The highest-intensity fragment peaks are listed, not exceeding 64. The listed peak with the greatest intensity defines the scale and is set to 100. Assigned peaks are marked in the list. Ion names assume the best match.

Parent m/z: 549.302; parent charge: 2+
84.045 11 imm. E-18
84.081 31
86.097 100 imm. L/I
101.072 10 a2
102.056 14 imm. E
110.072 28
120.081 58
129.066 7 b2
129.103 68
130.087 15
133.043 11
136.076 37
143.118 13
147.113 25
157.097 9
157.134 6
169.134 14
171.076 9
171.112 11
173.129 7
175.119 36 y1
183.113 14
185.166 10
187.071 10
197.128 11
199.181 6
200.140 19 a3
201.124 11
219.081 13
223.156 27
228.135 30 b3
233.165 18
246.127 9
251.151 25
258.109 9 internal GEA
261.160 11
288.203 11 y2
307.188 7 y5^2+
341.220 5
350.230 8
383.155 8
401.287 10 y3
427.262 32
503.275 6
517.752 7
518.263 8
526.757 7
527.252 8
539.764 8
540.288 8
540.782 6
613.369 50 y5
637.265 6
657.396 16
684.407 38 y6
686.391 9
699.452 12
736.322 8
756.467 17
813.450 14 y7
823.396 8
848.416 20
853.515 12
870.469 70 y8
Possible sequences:
1. AGVGEAPDIIR, near certain
PTMs: none
Matched intensity: 38%
Protein: Arginase (A0A7M7GBS9)
Position in protein: 35-45
Taxon: Nasonia vitripennis
Measured neutral mass: 1096.589 Da
Order taken from the database: A1-G2, P7-D8

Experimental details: The sample was sourced from Nasonia vitripennis. Digestion was done with trypsin. Spectra from Q Exactive HF.